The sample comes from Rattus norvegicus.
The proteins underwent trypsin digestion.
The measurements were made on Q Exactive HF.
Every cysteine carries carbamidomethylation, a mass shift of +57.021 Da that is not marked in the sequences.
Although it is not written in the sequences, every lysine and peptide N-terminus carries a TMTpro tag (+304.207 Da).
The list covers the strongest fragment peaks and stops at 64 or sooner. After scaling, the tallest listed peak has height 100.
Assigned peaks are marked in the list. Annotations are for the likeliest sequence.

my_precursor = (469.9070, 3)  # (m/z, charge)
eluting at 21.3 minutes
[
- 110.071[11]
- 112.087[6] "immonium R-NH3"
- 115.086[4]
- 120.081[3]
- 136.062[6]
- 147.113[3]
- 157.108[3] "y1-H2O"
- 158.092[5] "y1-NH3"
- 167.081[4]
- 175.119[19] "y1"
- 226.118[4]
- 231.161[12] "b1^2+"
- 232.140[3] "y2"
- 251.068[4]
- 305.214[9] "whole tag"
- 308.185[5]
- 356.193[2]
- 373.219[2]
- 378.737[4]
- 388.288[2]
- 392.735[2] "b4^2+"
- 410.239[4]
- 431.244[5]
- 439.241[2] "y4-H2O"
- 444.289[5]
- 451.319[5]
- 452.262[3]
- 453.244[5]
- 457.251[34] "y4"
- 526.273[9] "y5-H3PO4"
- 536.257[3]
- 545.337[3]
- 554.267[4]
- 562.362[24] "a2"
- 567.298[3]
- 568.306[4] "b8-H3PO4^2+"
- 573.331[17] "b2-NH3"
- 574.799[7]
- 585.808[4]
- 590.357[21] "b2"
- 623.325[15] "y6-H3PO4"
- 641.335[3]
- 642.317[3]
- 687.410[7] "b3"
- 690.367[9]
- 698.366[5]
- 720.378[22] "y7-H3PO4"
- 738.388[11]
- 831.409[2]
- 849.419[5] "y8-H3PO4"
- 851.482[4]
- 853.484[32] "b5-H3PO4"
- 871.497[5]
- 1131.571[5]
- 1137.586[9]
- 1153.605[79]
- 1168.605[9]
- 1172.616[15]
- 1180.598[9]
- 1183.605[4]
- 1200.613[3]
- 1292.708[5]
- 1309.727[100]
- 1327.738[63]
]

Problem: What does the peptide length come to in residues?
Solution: Number of residues: 9.

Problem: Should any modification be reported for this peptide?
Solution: Modified: yes (phosphorylation on S5).

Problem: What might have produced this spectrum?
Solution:
1. REPPS(+79.97)PQGR (confidence 0.99)

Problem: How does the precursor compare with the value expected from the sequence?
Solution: The error is 0.0 ppm relative to the theoretical m/z of 469.9070.

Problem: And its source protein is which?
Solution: MAP kinase-activating death domain protein (Madd, O08873), residues 905 to 913.

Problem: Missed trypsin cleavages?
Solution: Missed sites: 1, after R1.

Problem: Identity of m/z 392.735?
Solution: What appears at m/z 392.735 is b4^2+, namely the first 4 residues (REPP), charge 2+.